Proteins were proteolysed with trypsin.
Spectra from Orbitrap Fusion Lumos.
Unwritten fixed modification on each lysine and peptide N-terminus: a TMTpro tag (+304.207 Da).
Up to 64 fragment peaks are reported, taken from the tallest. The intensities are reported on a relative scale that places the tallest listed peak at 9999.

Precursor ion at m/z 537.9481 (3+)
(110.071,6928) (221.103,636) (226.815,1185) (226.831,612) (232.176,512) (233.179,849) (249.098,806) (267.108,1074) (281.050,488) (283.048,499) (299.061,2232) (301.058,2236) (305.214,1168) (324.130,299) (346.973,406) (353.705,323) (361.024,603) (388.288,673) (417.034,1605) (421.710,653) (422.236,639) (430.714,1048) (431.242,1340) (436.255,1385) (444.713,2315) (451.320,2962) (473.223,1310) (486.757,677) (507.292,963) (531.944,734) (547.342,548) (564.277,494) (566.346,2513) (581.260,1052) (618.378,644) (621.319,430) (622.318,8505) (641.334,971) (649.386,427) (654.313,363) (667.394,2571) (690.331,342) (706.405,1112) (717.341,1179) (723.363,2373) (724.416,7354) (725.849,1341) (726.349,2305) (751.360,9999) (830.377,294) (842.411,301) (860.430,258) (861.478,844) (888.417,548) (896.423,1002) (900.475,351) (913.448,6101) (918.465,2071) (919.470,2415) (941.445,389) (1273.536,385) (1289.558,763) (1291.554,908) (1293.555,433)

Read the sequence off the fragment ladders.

The precursor at m/z 537.9481 with charge 3+ has a neutral mass of 1610.822 Da.

The y ladder begins at 19.018 (water plus a proton) and is read from the C-terminus:
y1 451.320: +432.302 = K(+304.21)
y2 566.346: +115.026 = D
y3 667.394: +101.048 = T
y4 724.416: +57.022 = G
y5 861.478: +137.062 = H
End of the y ladder to MH+: 750.35 = an unassigned stretch

The b-ion series, read from the N-terminus, with a start of 1.007 (one proton):
b1 436.255: +435.248 = M with the terminal +304.21
b2 507.292: +71.037 = A
b3 622.318: +115.026 = D
b4 751.360: +129.042 = E
b5 888.417: +137.057 = H

MADEHGTDK matches; calculated mass 1610.822 Da.

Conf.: confident
Explained peaks: [(451.320, "y1"), (566.346, "y2"), (667.394, "y3"), (724.416, "y4"), (861.478, "y5"), (431.242, "y5++"), (436.255, "b1"), (507.292, "b2"), (622.318, "b3"), (751.360, "b4"), (888.417, "b5"), (444.713, "b5++"), (473.223, "b6++"), (581.260, "b8++"), (649.386, "y3-H2O"), (706.405, "y4-H2O"), (353.705, "y4-H2O++"), (422.236, "y5-H2O++"), (486.757, "y6-H2O++"), (723.363, "a4"), (860.430, "a5"), (531.944, "precursor-H2O+++"), (249.098, "internal EH-H2O"), (267.108, "internal EH"), (324.130, "internal EHG"), (110.071, "Imm-H"), (305.214, "tag ion")]